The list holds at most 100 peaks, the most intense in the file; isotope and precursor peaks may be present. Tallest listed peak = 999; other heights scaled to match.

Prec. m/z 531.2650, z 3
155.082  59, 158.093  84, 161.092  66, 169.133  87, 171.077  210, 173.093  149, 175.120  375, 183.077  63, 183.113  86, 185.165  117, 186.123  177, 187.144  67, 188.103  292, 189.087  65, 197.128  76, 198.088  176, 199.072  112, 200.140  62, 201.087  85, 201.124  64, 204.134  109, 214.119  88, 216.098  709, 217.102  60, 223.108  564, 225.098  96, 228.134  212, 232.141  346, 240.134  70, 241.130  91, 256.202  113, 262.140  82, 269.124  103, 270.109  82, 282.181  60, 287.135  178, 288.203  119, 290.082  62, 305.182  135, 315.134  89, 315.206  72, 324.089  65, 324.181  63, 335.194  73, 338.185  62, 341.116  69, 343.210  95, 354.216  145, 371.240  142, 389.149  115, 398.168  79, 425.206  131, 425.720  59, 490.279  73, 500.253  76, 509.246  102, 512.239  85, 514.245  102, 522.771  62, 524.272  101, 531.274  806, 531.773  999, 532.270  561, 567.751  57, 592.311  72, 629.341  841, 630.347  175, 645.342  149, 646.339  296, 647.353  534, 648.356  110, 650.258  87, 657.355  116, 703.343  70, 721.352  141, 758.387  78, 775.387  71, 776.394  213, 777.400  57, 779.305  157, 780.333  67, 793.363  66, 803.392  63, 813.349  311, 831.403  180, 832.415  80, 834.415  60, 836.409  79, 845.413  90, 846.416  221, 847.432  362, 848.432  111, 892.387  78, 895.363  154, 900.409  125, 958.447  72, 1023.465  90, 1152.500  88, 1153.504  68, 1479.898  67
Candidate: INVIEKDTNDDSTK
How sure: very likely, 90%
Matched intensity: 6%
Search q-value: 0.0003
From protein: AAA+ ATPase domain-containing protein (A0A8R2QVU5)
Residues: 601-614
Species: Bombyx mori
Precursor neutral mass: 1590.773 Da
Labelled peaks:
335.194 → y3+
780.333 → y7+
895.363 → y8+
1023.465 → y9+
512.239 → y9++
1152.500 → y10+
228.134 → b2+
567.751 → y10-H2O++
200.140 → a2+
1153.504 → y10+ 13C

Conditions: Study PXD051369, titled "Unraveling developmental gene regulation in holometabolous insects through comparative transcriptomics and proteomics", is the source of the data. Species: Bombyx mori. Enzymatic digestion was performed using trypsin. How were the spectra acquired? On Orbitrap Exploris 480, using HCD.